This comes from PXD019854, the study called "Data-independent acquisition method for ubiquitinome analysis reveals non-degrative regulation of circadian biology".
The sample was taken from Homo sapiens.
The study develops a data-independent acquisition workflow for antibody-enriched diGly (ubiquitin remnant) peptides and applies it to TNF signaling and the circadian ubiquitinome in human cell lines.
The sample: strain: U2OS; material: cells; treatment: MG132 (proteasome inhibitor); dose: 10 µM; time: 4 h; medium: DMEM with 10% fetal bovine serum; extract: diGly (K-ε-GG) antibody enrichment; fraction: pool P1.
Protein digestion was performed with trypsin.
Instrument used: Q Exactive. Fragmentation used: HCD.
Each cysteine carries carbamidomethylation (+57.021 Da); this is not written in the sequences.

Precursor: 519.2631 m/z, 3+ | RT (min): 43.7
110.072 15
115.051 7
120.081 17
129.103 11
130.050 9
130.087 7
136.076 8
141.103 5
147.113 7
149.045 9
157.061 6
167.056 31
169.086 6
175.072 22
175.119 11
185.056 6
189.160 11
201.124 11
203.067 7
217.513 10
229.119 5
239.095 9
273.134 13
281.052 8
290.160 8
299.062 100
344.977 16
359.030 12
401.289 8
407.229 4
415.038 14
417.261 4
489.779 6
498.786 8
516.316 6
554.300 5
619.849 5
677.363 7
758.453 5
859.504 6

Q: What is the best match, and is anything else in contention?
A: DSDIEHTK(gg)DILR, 99%

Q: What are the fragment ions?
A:
110.072	H immonium
175.072	a2
175.119	y1
185.056	b2-18
203.067	b2
401.289	y3
489.779	y7-18(2+)
498.786	y7(2+)
516.316	y4
554.300	y8-18(2+)
619.849	y9(2+)
677.363	y10(2+)
758.453	y5
859.504	y6

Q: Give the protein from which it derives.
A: TPR and ankyrin repeat-containing protein 1 (TRANK1, O15050), residues 1959 to 1970.

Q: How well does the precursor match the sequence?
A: The mass error is +2.4 ppm, as the calculated m/z is 519.2619.

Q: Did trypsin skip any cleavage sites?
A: Missed cleavages: none.